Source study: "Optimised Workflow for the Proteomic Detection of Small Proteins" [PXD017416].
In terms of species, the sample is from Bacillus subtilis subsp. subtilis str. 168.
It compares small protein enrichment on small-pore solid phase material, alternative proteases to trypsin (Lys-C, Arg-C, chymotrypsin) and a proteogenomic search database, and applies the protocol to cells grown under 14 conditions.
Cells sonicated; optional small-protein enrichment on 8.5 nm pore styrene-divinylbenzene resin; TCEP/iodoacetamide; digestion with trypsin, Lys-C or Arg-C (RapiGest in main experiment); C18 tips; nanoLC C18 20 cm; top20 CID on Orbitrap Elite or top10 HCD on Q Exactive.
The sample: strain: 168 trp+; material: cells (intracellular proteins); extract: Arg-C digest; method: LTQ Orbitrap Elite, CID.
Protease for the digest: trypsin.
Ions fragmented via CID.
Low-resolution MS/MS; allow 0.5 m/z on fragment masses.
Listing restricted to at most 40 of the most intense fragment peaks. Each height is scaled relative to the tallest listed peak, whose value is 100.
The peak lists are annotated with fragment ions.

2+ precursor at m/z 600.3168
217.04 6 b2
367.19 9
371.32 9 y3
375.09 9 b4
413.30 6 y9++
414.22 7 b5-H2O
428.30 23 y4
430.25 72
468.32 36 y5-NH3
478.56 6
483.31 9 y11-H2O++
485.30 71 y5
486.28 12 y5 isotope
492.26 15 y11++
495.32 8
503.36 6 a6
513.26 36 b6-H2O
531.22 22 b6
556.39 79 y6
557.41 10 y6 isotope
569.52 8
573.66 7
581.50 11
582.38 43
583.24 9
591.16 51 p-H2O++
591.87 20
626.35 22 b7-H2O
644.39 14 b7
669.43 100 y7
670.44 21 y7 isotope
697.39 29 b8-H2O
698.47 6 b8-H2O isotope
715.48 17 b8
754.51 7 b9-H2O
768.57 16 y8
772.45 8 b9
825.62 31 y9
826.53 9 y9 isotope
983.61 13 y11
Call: SEGTGVIAGGPVR
Confidence in the match: confident
Calculated monoisotopic mass: 1198.6306 Da | Error: -9.6 ppm | Protein match: Small ribosomal subunit protein uS5 (rpsE, P21467) | Observed mass: 1198.619 Da | Cleavage: one end was not made by the enzyme | Residues whose order the peaks leave open: S1-E2, G3-T4, P11-R13